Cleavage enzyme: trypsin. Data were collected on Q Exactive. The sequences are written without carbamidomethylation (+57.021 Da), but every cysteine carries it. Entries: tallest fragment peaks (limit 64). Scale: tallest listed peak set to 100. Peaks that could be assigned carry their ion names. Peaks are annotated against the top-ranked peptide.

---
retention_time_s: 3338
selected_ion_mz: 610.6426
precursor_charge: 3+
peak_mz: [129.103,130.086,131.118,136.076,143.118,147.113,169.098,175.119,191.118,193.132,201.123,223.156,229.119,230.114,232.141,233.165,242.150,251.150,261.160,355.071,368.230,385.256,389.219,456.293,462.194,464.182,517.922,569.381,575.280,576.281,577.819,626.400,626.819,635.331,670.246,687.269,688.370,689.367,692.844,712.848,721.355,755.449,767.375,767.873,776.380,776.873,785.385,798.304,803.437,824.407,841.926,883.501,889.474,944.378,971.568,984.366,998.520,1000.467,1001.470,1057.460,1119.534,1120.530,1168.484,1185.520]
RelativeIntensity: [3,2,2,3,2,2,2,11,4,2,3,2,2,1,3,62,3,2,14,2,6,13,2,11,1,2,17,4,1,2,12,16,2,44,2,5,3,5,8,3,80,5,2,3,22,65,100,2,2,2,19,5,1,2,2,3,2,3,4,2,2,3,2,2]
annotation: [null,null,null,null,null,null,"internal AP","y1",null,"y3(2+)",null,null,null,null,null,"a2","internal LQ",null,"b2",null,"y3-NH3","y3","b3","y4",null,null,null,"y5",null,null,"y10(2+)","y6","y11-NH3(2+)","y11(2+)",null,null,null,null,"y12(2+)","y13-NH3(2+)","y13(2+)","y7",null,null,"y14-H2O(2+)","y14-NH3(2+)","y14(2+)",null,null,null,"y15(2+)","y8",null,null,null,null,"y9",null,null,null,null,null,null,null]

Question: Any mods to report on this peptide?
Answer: No reportable modification.

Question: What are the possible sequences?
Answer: FLQGDDRDQEGLAPLR
Confidence: high